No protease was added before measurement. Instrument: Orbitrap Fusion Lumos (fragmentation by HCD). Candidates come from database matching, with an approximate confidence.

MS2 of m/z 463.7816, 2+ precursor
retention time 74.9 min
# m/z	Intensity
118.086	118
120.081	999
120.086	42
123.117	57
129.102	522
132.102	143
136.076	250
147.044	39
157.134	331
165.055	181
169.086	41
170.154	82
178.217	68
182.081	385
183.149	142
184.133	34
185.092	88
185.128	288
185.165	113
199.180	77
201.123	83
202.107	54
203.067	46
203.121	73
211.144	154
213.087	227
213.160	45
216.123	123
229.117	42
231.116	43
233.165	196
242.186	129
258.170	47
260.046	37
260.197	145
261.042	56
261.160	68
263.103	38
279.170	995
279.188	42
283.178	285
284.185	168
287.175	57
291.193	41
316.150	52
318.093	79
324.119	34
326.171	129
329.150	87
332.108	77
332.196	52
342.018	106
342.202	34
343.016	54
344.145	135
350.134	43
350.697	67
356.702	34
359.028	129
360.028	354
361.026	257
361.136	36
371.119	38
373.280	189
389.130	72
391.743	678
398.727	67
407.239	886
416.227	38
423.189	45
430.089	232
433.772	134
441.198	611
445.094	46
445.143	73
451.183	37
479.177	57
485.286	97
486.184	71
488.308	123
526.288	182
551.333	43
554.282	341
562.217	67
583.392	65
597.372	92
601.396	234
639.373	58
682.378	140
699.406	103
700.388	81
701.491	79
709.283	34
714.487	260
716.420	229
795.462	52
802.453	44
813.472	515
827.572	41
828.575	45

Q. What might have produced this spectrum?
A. IPDIDLKL (confidence 99%)

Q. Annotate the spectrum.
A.
mz,ion
132.10,y1
260.20,y2
373.28,y3
488.31,y4
601.40,y5
716.42,y6
813.47,y7
407.24,y7^2+
211.14,b2
326.17,b3
554.28,b5
795.46,b7
242.19,y2-H2O
398.73,y7-NH3^2+
183.15,a2
526.29,a5
342.20,IDL internal
344.15,DID internal
441.20,PDID internal
682.38,PDIDLK internal

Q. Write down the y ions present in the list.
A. y1, y2, y3, y4, y5, y6 and y7.

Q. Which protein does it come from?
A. SWI/SNF complex subunit SMARCC1 (SMARCC1, Q92922), residues 173 to 180.